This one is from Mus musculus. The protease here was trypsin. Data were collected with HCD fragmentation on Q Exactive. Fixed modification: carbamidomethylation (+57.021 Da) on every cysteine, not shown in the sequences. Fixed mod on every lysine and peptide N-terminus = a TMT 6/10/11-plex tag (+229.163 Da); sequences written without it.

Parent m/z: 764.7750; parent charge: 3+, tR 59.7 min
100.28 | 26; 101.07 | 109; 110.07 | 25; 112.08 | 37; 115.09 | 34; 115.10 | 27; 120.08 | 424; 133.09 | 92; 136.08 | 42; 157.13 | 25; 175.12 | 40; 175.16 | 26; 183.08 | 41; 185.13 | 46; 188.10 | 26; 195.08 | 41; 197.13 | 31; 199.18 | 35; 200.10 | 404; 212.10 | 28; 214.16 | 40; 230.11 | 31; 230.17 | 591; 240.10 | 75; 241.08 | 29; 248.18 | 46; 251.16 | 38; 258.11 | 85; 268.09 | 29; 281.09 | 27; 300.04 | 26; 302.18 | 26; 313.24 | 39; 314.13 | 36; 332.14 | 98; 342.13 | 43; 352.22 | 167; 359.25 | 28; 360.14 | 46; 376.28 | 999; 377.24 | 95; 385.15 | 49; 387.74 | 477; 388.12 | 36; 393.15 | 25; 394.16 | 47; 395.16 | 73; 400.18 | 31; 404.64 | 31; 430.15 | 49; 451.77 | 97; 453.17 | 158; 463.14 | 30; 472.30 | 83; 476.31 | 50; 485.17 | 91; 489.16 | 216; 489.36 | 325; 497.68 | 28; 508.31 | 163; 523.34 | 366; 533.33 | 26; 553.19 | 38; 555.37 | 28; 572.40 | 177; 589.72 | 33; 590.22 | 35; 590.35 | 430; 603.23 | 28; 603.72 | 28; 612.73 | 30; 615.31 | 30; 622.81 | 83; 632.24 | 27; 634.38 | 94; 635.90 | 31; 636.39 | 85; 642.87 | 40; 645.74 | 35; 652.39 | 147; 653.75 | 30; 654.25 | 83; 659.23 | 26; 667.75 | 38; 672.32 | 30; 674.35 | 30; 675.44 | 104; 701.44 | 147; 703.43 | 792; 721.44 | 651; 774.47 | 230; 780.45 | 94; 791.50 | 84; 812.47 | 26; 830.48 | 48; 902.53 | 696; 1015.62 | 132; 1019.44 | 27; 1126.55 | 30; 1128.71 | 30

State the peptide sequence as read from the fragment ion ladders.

A neutral mass of 2291.303 Da follows from the precursor at m/z 764.7750 with charge 3+.

y ladder, starting at 19.018 for water plus a proton, read from the C-terminus:
y1 376.28: +357.26 = K(+229.16)
y2 489.36: +113.08 = L/I
y3 636.39: +147.03 = M(+15.99)
The whole peptide (MH+) lies 1655.92 above the last y ion, matching residues not identified by this step

b series, N-terminal residue first, counted from a proton (1.007):
b1 377.24: +376.23 = F with the terminal +229.16
b2 476.31: +99.07 = V
b3 533.33: +57.02 = G
b4 590.35: +57.02 = G
b5 703.43: +113.08 = L/I
b6 774.47: +71.04 = A
b7 902.53: +128.06 = Q
b8 1015.62: +113.09 = L/I
b9 1128.71: +113.09 = L/I

Joining the ladders at b 1128.71 and y 636.39: 528.22 = residues not identified by this step

These steps get as far as FVGGLAQLL[gap 528.22]M(ox)LK, leaving the gaps open. Each L may be isoleucine.

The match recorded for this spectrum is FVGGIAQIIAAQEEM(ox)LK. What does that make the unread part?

AAQEE accounts for the 528.22 gap (calc. 528.218).
Calculated mass 2291.296 Da; observed 2291.303 Da.

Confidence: very high, 99%
Assigned peaks:
y1 376.28
b5 703.43
b7 902.53
intact tag 230.17
b4 590.35
immonium F 120.08
y2 489.36
b6 774.47
y3-CH4SO 572.40
y4-CH4SO 701.44
b8 1015.62
immonium Q 101.07
a5 675.44
b1 377.24
y3 636.39
b2 476.31
y5-CH4SO 830.48
int(AAQE) 400.18
b9 1128.71
y1-NH3 359.25
b3 533.33